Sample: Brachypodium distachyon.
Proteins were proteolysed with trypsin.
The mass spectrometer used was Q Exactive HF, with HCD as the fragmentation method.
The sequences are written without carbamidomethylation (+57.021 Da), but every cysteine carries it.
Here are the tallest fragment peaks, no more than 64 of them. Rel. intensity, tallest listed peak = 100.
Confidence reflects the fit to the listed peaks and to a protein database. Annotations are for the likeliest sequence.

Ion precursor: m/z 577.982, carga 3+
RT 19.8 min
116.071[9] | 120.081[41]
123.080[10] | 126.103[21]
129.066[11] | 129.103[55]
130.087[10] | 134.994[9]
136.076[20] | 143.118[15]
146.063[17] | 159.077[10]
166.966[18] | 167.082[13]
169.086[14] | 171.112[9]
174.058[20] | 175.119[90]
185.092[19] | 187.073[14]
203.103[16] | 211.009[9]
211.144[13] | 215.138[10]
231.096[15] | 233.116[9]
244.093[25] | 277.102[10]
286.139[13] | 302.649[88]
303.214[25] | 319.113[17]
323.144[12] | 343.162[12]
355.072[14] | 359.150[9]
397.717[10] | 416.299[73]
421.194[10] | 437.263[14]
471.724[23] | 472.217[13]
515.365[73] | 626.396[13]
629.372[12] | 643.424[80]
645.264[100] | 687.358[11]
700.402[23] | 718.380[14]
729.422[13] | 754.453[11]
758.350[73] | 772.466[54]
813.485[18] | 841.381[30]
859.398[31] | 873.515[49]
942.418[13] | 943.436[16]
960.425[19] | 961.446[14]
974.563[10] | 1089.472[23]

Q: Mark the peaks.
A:
y1	175.119
y2	303.214
y3	416.299
y4	515.365
y5	643.424
y6	772.466
y7	873.515
y7(2+)	437.263
y8	974.563
b1	174.058
b5	645.264
b6	758.350
b7	859.398
y5-NH3	626.396
y6-H2O	754.453
b7-H2O	841.381
b7-H2O(2+)	421.194
b8-H2O(2+)	471.724
b8-NH3(2+)	472.217
a1	146.063
internal-TT-H2O	185.092
internal-TT	203.103
internal-LT	215.138
internal-TE	231.096

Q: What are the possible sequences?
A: [Acetyl]-MDRAELTTEQVLKR, 90%